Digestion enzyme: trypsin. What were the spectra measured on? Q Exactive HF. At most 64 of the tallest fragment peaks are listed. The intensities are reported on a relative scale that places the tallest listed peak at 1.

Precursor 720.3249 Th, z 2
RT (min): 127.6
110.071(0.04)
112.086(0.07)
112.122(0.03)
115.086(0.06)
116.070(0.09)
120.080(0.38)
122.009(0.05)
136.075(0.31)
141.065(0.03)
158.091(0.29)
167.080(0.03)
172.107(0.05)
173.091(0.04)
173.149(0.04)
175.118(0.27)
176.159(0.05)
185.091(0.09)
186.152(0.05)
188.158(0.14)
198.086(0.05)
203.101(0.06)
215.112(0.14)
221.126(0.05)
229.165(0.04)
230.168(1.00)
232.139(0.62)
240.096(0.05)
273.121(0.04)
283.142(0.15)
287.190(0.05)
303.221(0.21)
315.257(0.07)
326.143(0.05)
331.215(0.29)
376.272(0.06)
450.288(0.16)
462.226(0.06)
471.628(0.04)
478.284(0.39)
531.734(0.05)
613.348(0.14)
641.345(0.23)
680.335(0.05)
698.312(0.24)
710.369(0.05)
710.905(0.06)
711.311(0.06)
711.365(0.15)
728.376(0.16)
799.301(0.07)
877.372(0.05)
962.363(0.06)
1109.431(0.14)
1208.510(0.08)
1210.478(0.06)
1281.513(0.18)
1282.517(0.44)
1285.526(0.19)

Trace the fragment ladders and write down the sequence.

The precursor m/z of 720.3249 at charge 2+ translates to a neutral mass of 1438.635 Da.

y ladder, read from the C-terminal end, beginning with water plus a proton (19.018):
y1 175.118: +156.100 = R
y2 232.139: +57.021 = G
y4 462.226: +230.087 = a mass that would fit E + T
y? 799.301: +337.075 = an unread stretch
y? 962.363: +163.062 = Y
y? 1109.431: +147.068 = F
Spacing between the final y ion and MH+: 330.21 = T with the terminal +229.16

b ladder from the N-terminus, baseline proton = 1.007:
b1 331.215: +330.208 = T with the terminal +229.16
b2 478.284: +147.069 = F
b3 641.345: +163.061 = Y
b4 728.376: +87.031 = S
b5 877.372: +148.996 = C(+45.99)
b? 1208.510: +331.138 = an unread stretch
What is left from the last b ion to MH+ less water: 213.12 = a mass that would fit G + R, or N + V

Joining the ladders at b 877.372 and y 462.226: 101.05 = T

From these steps alone: (+229.16)-TFYSC(+45.99)T<230.087>GR.

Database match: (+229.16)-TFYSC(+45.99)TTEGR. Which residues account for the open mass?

230.087 Da is TE, whose residues add up to 230.090.
Peptide mass: 1438.642 Da (calculated).

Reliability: near certain
Fragment annotation:
mz,ion
112.086,immonium R-NH3
120.080,immonium F
136.075,immonium Y
158.091,y1-NH3
175.118,y1
185.091,int(TT-H2O)
203.101,int(TT)
215.112,y2-NH3
230.168,cleaved tag
232.139,y2
303.221,a1
331.215,b1
450.288,a2
462.226,y4
478.284,b2
613.348,a3
641.345,b3
710.369,b4-H2O
711.311,prec-H2O++
728.376,b4
799.301,y7
877.372,b5
962.363,y8
1109.431,y9
1208.510,b8